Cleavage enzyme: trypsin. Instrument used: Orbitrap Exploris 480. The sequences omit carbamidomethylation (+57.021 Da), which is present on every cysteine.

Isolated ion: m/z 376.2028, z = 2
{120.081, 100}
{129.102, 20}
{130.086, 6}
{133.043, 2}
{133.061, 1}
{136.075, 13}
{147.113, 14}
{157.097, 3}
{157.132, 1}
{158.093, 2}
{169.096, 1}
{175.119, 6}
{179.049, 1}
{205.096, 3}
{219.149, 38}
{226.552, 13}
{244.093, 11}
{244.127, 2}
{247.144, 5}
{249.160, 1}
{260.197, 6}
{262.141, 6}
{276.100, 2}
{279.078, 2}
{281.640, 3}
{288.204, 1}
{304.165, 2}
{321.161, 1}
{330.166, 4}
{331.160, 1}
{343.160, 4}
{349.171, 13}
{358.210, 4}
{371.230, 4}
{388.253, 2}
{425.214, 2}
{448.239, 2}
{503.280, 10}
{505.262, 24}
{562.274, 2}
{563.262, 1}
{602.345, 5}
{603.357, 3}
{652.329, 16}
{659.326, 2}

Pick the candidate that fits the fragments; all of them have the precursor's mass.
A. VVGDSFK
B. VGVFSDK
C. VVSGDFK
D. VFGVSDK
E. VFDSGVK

Answer D: VFGVSDK.

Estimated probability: 99%
Fragment annotation:
120.08,immonium F
129.10,y1-H2O
130.09,y1-NH3
147.11,y1
157.10,int. GV
205.10,int. FG
219.15,a2
244.13,y2-H2O
247.14,b2
262.14,y2
304.17,b3
331.16,y3-H2O
349.17,y3
448.24,y4
505.26,y5
652.33,y6